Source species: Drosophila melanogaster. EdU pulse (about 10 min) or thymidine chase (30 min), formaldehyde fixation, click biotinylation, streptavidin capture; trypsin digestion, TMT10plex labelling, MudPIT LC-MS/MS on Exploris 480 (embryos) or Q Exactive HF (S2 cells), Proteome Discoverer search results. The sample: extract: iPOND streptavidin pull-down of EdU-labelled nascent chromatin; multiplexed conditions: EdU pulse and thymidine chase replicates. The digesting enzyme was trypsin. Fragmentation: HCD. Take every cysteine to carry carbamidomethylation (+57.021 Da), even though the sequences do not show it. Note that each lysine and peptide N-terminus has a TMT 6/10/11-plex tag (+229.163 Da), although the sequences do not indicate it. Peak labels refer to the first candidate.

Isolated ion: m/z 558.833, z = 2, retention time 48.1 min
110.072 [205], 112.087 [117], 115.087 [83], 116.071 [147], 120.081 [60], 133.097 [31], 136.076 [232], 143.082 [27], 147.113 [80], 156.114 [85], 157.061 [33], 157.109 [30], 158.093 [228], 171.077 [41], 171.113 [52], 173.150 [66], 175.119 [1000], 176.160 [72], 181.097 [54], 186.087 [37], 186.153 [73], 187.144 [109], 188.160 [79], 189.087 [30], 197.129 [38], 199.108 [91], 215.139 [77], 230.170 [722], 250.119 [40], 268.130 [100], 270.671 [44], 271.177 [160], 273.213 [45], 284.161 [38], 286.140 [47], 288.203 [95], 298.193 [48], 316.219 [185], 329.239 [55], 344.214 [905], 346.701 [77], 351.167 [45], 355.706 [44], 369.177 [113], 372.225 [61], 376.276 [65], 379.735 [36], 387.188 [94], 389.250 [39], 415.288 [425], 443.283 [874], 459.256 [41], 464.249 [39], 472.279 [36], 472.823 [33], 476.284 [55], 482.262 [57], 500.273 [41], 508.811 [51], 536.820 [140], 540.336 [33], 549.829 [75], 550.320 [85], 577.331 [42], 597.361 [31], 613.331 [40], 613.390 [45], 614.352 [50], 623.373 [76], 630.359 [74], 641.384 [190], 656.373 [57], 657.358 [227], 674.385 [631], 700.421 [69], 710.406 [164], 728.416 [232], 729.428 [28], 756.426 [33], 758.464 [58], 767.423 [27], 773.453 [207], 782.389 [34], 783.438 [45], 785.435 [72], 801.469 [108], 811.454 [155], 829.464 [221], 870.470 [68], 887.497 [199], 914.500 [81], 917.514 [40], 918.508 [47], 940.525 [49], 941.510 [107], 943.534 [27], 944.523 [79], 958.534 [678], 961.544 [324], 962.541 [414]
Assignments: [(112.087, "imm R-NH3"), (157.109, "y1-H2O"), (158.093, "y1-NH3"), (171.077, "int TS-H2O"), (171.113, "int PT-CO"), (175.119, "y1"), (181.097, "int PT-H2O"), (187.144, "int TL-CO"), (189.087, "int TS"), (197.129, "int VP"), (199.108, "int PT"), (215.139, "int TL"), (230.170, "tag ion"), (268.130, "int PTS-H2O"), (271.177, "y2-NH3"), (286.140, "int PTS"), (288.203, "y2"), (316.219, "a1"), (344.214, "b1"), (372.225, "y3-NH3"), (387.188, "int PTST"), (389.250, "y3"), (415.288, "a2"), (443.283, "b2"), (459.256, "y4-NH3"), (476.284, "y4"), (500.273, "int PTSTL"), (540.336, "b3"), (549.829, "p-H2O(2+)"), (550.320, "p-NH3(2+)"), (577.331, "y5"), (613.390, "a4"), (623.373, "b4-H2O"), (641.384, "b4"), (656.373, "y6-H2O"), (657.358, "y6-NH3"), (674.385, "y6"), (700.421, "a5"), (710.406, "b5-H2O"), (728.416, "b5"), (756.426, "y7-NH3"), (773.453, "y7"), (801.469, "a6"), (811.454, "b6-H2O"), (829.464, "b6")]
Putative IDs:
- NVPTSTLR: 99%
Modifications: only the fixed ones; Chemical formula: C45[13C]4H86N13[15N]O15; Calculated mass: 1115.6502 Da; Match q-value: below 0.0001; Order taken from the database: none